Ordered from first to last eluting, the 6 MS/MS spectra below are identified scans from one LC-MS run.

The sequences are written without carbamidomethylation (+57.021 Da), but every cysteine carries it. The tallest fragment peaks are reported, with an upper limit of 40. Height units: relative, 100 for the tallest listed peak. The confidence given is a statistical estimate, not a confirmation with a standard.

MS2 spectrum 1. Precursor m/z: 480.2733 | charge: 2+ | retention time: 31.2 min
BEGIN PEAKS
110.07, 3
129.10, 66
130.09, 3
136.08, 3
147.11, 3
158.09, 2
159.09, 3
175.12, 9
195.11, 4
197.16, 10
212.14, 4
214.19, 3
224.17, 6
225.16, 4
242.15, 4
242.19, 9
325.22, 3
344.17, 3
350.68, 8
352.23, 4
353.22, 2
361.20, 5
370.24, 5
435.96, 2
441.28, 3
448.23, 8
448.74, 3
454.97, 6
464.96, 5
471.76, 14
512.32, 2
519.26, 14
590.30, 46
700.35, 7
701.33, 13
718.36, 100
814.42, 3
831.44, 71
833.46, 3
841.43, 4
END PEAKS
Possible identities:
1) KLQAASWR, confident, 99%
Mods: none; Calculated mass: 958.5348 Da; Backbone bonds with an ion: 7 of 7
Ions assigned: y1 175.12 | y2 361.20 | y3 448.23 | y4 519.26 | y5 590.30 | y6 718.36 | y7 831.44 | b2 242.19 | b3 370.24 | b4 441.28 | b5 512.32 | y1-NH3 158.09 | y2-NH3 344.17 | y6-H2O 700.35 | y6-NH3 701.33 | y6-H2O++ 350.68 | y7-NH3 814.42 | b2-H2O 224.17 | b2-NH3 225.16 | b3-H2O 352.23 | b3-NH3 353.22 | b4-H2O++ 212.14 | a2 214.19 | p-NH3++ 471.76 | internal LQ 242.15 | imm(W) 159.09

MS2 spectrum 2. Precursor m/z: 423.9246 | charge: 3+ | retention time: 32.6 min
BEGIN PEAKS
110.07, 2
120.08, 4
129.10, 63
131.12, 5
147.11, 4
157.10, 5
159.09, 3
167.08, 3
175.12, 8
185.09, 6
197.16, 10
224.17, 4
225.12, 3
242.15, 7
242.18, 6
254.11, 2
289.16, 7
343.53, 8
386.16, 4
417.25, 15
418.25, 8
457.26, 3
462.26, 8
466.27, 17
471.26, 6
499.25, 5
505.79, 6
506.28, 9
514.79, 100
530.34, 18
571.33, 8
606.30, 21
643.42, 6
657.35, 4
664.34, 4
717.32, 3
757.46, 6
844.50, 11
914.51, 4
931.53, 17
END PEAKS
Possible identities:
1) KLPSSNLLKNR, confident, 99%
Mods: none; Calculated mass: 1268.7565 Da; Backbone bonds with an ion: 10 of 10
Ions assigned: y1 175.12 | y2 289.16 | y3 417.25 | y4 530.34 | y5 643.42 | y6 757.46 | y7 844.50 | y8 931.53 | y8++ 466.27 | y9++ 514.79 | y9+++ 343.53 | y10++ 571.33 | b2 242.18 | y8-NH3 914.51 | y8-H2O++ 457.26 | y9-H2O++ 505.79 | y9-NH3++ 506.28 | b2-H2O 224.17 | p-NH3+++ 418.25 | internal PS-CO 157.10 | internal PS-H2O 167.08 | internal PS 185.09 | internal PSSN 386.16 | internal PSSNL 499.25

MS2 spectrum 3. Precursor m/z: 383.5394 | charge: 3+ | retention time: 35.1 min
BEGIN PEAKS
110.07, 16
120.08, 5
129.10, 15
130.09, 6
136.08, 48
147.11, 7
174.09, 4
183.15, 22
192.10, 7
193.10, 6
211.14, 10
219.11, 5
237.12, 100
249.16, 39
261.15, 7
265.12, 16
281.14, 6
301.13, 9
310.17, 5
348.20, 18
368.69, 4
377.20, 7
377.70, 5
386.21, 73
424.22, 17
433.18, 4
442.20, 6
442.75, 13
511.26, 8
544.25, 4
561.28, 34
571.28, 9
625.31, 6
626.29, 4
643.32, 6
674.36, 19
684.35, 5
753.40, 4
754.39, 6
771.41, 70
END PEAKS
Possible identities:
1) TYIPLHYNK, confident, 99%
Mods: none; Calculated mass: 1147.6026 Da; Backbone bonds with an ion: 7 of 8
Ions assigned: y1 147.11 | y2 261.15 | y3 424.22 | y4 561.28 | y4++ 281.14 | y5 674.36 | y6 771.41 | y6++ 386.21 | y7++ 442.75 | b2 265.12 | y1-H2O 129.10 | y1-NH3 130.09 | y6-NH3 754.39 | y6-NH3++ 377.70 | a2 237.12 | internal IP-CO 183.15 | internal IP 211.14 | internal HY 301.13 | internal PLH 348.20 | internal PLHY 511.26 | internal PLHYN 625.31 | imm(H) 110.07 | imm(Y) 136.08

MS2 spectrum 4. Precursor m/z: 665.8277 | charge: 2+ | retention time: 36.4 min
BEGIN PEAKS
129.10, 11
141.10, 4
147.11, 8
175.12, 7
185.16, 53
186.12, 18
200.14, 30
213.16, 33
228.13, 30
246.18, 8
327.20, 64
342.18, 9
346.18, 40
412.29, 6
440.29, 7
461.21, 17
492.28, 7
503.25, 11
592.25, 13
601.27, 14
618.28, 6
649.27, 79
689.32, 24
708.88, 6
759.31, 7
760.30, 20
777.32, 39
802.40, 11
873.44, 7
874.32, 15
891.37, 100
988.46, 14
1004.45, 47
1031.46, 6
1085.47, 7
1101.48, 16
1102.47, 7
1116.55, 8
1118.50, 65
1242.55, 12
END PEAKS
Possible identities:
1) VLNLNQGMDNGR, confident, 99%
Mods: none; Calculated mass: 1329.6459 Da; Backbone bonds with an ion: 9 of 11
Ions assigned: y1 175.12 | y3 346.18 | y4 461.21 | y5 592.25 | y6 649.27 | y7 777.32 | y8 891.37 | y9 1004.45 | y10 1118.50 | b2 213.16 | b3 327.20 | b4 440.29 | y7-H2O 759.31 | y7-NH3 760.30 | y10-NH3 1101.48 | a2 185.16 | a4 412.29 | internal LN-CO 200.14 | internal LN 228.13 | internal NLN 342.18

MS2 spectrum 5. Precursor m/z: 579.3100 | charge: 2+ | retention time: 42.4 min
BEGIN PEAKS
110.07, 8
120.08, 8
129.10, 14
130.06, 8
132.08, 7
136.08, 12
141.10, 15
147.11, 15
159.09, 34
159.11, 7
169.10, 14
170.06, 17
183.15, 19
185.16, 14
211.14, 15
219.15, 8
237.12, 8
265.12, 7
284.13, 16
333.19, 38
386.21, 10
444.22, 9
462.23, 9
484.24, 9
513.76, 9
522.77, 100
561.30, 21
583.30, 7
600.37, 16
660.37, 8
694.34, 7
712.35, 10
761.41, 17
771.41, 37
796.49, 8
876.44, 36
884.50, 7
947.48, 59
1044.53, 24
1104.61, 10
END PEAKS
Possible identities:
1) LPADTVVEWK, confident, 99%
Mods: none; Calculated mass: 1156.6128 Da; Backbone bonds with an ion: 9 of 9
Ions assigned: y1 147.11 | y2 333.19 | y3 462.23 | y4 561.30 | y5 660.37 | y6 761.41 | y7 876.44 | y8 947.48 | y9 1044.53 | y9++ 522.77 | b2 211.14 | y1-H2O 129.10 | y3-H2O 444.22 | y9-H2O++ 513.76 | a2 183.15 | internal PA-CO 141.10 | internal PA 169.10 | internal PADTV 484.24 | internal PADTVV 583.30 | imm(W) 159.09

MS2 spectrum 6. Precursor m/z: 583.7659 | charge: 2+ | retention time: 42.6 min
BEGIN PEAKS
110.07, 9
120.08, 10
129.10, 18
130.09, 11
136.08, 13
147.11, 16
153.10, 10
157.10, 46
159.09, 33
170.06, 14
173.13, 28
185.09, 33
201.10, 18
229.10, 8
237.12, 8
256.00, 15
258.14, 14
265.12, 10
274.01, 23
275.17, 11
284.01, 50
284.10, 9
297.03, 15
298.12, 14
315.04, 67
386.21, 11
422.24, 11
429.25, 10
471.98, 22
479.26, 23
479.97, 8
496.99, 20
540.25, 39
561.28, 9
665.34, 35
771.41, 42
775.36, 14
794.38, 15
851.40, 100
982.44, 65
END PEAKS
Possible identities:
1) SPMGEWGFQK, confident, 99%
Mods: none; Calculated mass: 1165.5226 Da; Backbone bonds with an ion: 9 of 9
Ions assigned: y1 147.11 | y2 275.17 | y3 422.24 | y4 479.26 | y5 665.34 | y6 794.38 | y7 851.40 | y8 982.44 | y9++ 540.25 | b2 185.09 | y1-H2O 129.10 | y1-NH3 130.09 | y2-NH3 258.14 | b3-H2O 298.12 | a2 157.10 | internal PM-CO 201.10 | internal PM 229.10 | imm(F) 120.08 | imm(W) 159.09

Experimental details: The biological material was derived from Homo sapiens. Fragmentation: HCD.